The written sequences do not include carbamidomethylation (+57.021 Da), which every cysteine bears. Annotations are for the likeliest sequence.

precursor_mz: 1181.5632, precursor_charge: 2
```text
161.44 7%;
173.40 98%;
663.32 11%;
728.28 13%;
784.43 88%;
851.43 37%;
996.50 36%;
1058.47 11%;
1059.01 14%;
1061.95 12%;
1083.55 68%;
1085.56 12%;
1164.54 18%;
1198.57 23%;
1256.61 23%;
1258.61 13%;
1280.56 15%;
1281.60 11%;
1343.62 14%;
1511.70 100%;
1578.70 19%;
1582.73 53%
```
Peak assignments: b6-H2O 663.32, y7 784.43, b8 851.43, y10 1083.55, b11 1164.54, y11 1198.57, y14 1511.70, b15 1578.70, y15 1582.73
Peptide: FVGFTEVAPTDDPSDPEGTKPR (60%); something unlisted (40%)
Precursor neutral mass: 2361.112 Da

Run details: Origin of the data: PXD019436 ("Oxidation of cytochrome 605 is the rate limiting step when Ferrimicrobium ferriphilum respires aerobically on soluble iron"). Sample source (organism): Ferrimicrobium acidiphilum DSM 19497. Conditions of this sample: run type: fraction series; strain: DSM 19497; material: cells; fraction: basic reverse phase fraction 08. Proteins were digested with trypsin. Which instrument and fragmentation? Orbitrap Fusion and HCD.